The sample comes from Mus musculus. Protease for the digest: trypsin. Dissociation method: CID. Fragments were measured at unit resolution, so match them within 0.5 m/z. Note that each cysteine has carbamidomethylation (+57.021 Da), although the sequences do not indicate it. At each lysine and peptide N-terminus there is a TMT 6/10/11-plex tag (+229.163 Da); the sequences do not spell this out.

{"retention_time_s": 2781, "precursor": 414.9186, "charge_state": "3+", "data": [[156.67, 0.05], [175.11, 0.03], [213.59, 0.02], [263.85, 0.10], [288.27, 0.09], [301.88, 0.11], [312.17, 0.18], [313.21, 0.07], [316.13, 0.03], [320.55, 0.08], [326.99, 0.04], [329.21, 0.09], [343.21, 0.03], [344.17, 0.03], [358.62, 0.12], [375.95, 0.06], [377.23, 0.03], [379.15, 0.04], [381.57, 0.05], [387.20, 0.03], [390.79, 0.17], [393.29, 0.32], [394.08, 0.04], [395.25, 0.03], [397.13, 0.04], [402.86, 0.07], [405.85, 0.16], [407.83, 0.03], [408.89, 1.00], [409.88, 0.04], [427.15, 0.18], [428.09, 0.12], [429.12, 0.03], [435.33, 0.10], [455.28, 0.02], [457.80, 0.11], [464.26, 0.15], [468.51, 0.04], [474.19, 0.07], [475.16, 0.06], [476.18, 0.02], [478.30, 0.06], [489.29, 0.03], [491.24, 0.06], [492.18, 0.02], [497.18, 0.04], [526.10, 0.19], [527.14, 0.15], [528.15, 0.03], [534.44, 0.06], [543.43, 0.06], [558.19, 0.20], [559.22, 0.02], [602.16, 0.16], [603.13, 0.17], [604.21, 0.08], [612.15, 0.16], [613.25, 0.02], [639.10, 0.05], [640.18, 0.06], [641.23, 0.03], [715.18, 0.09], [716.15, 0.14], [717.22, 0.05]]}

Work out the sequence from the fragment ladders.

For the precursor at m/z 414.9186 in charge state 3+, the neutral mass is 1241.734 Da.

For the y series, read from the C-terminus and start from water plus a proton (19.018):
y1 175.11: +156.09 = R
y2 288.27: +113.16 = L/I
y3 474.19: +185.92 = W
y4 603.13: +128.94 = E
y5 716.15: +113.02 = L/I
How far from the last y ion to MH+? 526.59 = a mass that would fit C(+57.02) + H, after taking off the terminal +229.16

b series from the N-terminal end, starting value H+ (1.007):
b1 329.21: +328.20 = V with the terminal +229.16
b ion 640.18: +310.97 = residues left unassigned

From b 329.21, y 716.15 and the neutral mass: 198.39 = a mass that would fit P + T, or V + V

So far the sequence reads V(198.39 Da)LEWLR, with masses in place of the unread parts. L is written for L/I.

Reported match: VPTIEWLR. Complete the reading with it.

PT accounts for the 198.39 gap (calc. 198.100).
The whole peptide comes to 1241.733 Da, against 1241.734 measured.

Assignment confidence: 99%
Peak identities:
- 603.13: y4
- 716.15: y5
- 358.62: y5^2
- 457.80: y7^2
- 301.88: y4^2
- 329.21: b1
- 288.27: y2
- 320.55: b4^2
- 604.21: y4 13C
- 474.19: y3
- 640.18: b4
- 717.22: y5 13C
- 175.11: y1
- 641.23: b4 13C